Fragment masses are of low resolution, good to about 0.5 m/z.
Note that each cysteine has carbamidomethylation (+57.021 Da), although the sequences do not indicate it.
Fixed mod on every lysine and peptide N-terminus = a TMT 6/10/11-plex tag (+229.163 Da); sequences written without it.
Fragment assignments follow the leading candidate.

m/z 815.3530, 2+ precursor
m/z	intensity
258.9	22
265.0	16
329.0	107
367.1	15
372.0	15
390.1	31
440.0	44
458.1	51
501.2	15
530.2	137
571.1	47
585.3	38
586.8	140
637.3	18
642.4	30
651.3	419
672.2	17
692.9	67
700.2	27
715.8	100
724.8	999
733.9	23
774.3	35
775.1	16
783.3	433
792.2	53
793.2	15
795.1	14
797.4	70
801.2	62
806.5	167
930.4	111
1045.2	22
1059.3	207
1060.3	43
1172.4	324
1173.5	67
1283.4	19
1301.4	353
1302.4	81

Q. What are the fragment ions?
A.
329.0	y2
458.1	y3
571.1	y4
700.2	y5
1045.2	y8
367.1	b1
585.3	b3
801.2	b5
930.4	b6
1059.3	b7
530.2	b7²⁺
1172.4	b8
586.8	b8²⁺
1301.4	b9
651.3	b9²⁺
724.8	b10²⁺
440.0	y3-H2O
783.3	b5-H2O
715.8	b10-H2O²⁺
806.5	precursor-H2O²⁺
1060.3	b7 isotope
1173.5	b8 isotope
1302.4	b9 isotope

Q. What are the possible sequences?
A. {"HSMSEEELEM[Oxidation]Y": "99%"}